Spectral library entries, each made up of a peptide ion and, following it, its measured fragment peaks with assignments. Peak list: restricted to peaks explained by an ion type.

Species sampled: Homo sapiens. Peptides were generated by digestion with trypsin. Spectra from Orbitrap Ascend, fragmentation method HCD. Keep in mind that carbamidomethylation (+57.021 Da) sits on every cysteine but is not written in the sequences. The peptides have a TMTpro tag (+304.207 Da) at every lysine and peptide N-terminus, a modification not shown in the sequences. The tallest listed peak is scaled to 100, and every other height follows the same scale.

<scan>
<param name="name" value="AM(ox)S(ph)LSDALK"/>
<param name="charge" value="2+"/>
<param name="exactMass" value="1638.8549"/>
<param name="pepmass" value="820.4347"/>
<mass_to_charge>305.213 348.256 376.251 451.319 459.289 523.288 564.404 592.307 617.432 635.441 705.392 750.470 771.446 788.434 792.417 811.428 837.498 907.451 941.429 950.582 978.490 1005.426 1019.604 1076.464 1091.566 1125.548 1166.640 1189.541</mass_to_charge>
<intensity>7 3 10 20 2 3 5 5 1 17 3 5 100 26 1 4 7 6 2 7 1 2 4 1 4 1 2 3</intensity>
<ann>"intact tag" "a1" "b1" "y1" "b2-64" "b2" "y2" "b3-98" "y3-18" "y3" "b4-98" "y4" "precursor-98^2+" "precursor-64^2+" "b5-98" "precursor-18^2+" "y5" "b6-98" "b6-64" "y6" "b7-98" "b6" "y7-98" "b7" "b8-98" "b8-64" "y8-98" "b8"</ann>
</scan>
Estimated confidence: 0.99

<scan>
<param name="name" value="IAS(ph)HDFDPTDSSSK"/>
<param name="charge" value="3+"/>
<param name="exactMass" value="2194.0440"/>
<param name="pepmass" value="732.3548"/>
<mass_to_charge>120.081 171.113 199.107 296.123 305.214 314.134 348.211 378.129 390.303 401.165 405.725 418.298 429.160 451.319 454.713 479.259 489.335 504.270 513.275 536.772 538.352 558.357 585.300 585.761 625.383 693.335 695.416 699.695 712.415 736.851 809.432 810.442 827.442 910.480 928.490 957.508 1007.531 1025.542 1072.536 1140.568 1170.515 1287.634</mass_to_charge>
<intensity>2 6 3 3 5 8 7 2 4 3 63 11 2 20 3 13 6 3 21 100 21 7 4 7 21 12 7 14 33 3 2 10 24 2 16 4 5 53 41 9 4 4</intensity>
<ann>"Imm-F" "int PT-28" "int PT" "int DPT-18" "intact tag" "int DPT" "b4-98^2+" "int DFD" "a1" "int PTDS" "b5-98^2+" "b1" "int DPTD" "y1" "b5^2+" "b6-98^2+" "b2" "y7-18^2+" "y7^2+" "b7-98^2+" "y2" "b3-98" "b8-98^2+" "b7^2+" "y3" "b10-98^2+" "b4-98" "precursor-98^3+" "y4" "b11-98^2+" "y5-18" "b5-98" "y5" "y6-18" "y6" "b6-98" "y7-18" "y7" "b7-98" "y8" "b7" "y9"</ann>
</scan>
Estimated confidence: 0.99